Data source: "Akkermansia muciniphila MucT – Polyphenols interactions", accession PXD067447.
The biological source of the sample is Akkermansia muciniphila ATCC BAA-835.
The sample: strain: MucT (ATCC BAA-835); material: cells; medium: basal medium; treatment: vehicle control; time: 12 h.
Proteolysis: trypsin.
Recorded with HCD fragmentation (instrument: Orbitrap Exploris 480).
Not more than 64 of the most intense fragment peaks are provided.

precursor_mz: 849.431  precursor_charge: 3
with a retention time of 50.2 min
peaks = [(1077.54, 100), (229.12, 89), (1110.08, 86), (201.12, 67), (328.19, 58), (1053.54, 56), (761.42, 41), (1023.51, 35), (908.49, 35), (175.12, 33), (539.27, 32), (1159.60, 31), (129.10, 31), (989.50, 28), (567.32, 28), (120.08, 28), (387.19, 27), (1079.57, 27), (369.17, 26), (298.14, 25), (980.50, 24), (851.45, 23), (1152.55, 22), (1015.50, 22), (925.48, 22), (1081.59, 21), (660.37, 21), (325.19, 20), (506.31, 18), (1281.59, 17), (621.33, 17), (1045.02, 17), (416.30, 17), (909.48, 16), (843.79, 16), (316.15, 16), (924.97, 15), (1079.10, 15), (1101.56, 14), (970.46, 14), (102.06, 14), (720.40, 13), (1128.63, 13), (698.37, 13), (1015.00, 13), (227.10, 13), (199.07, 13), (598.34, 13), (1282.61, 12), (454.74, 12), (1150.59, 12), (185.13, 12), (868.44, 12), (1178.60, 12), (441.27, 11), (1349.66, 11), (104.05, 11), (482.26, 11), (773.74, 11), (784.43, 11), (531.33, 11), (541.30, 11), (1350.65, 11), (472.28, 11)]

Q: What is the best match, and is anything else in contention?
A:
  ESVALPLNLEMGNTPEMVDFALR: 99%

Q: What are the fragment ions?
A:
* 102.06 = a1+
* 104.05 = immonium M
* 120.08 = immonium F
* 175.12 = y1+
* 199.07 = b2-H2O+
* 298.14 = b3-H2O+
* 316.15 = b3+
* 325.19 = internal PLN
* 369.17 = b4-H2O+
* 387.19 = b4+
* 482.26 = b5-H2O+
* 506.31 = y4+
* 539.27 = y9++
* 567.32 = internal PLNLE
* 621.33 = y5+
* 720.40 = y6+
* 851.45 = y7+
* 980.50 = y8+
* 1015.00 = y18-H2O++
* 1015.50 = y18-NH3++
* 1077.54 = y9+
* 1178.60 = y10+
* 1349.66 = y12+
Probably co-isolated: DLVLQELRNLAEEDFTEDLKR, charge 3, m/z 849.45; its peaks: b2+ 229.12, b3+ 328.19, y3+ 416.30, b4+ 441.27, y4+ 531.33, y5+ 660.37, y6+ 761.42, y7+ 908.49, y8+ 1023.51, y9+ 1152.55